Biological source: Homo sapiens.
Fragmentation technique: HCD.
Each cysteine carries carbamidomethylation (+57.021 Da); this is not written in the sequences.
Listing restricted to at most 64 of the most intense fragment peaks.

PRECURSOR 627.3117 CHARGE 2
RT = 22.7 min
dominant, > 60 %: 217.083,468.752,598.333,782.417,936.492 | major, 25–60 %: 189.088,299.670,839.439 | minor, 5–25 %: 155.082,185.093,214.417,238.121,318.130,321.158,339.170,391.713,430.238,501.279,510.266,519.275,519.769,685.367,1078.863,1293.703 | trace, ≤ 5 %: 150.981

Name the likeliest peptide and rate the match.
#1 SETPGPSPAGPTR | high, 99%

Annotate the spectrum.
430.24 = y4; 501.28 = y5; 598.33 = y6; 299.67 = y6^2+; 685.37 = y7; 782.42 = y8; 391.71 = y8^2+; 839.44 = y9; 936.49 = y10; 468.75 = y10^2+; 519.28 = y11^2+; 217.08 = b2; 318.13 = b3; 510.27 = y11-H2O^2+; 189.09 = a2; 155.08 = internal-PG; 185.09 = internal-PS; 339.17 = internal-PGPS